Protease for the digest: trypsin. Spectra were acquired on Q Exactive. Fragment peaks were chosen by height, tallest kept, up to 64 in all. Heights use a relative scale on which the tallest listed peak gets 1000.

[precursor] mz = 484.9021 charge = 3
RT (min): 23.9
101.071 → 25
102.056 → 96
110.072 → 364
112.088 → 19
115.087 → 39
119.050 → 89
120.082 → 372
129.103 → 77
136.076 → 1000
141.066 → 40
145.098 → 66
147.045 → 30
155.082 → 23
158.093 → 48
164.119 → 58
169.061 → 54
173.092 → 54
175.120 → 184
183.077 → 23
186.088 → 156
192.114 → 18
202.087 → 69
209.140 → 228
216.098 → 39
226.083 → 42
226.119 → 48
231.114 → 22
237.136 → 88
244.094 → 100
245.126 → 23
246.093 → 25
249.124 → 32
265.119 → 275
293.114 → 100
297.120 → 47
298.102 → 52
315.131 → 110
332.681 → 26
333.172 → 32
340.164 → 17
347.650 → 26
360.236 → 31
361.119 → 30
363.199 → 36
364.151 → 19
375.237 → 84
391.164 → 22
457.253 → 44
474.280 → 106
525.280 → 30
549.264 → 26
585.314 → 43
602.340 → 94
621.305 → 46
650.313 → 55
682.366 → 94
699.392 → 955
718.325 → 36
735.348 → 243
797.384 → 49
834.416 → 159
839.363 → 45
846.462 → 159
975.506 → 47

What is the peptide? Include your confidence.
YEANEFPQNGKR (prob. 0.99)

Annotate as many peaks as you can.
| m/z | ion |
|---|---|
| 136.076 | Y immonium |
| 699.392 | y6 |
| 120.082 | F immonium |
| 265.119 | a2 |
| 175.120 | y1 |
| 846.462 | y7 |
| 186.088 | internal-AN |
| 315.131 | internal-EAN |
| 474.280 | y4 |
| 244.094 | internal-NE |
| 293.114 | b2 |
| 102.056 | E immonium |
| 682.366 | y6-NH3 |
| 602.340 | y5 |
| 226.119 | internal-PQ |
| 158.093 | y1-NH3 |
| 975.506 | y8 |
| 297.120 | internal-EAN-H2O |
| 457.253 | y4-NH3 |
| 585.314 | y5-NH3 |
| 226.083 | internal-NE-H2O |
| 216.098 | internal-NE-CO |
| 360.236 | y3 |
| 525.280 | internal-PQNGK |
| 101.071 | Q immonium |
| 391.164 | internal-NEF |
| 364.151 | b3 |
| 112.088 | R-NH3 immonium |
| 340.164 | internal-PQN |

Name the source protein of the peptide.
NAD nucleotidase (nadN, A0AAE6ISJ6, Treponema phagedenis), residues 497 to 508.

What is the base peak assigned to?
Ion: Y immonium. m/z: 136.076. Corresponds to the immonium ion of tyrosine.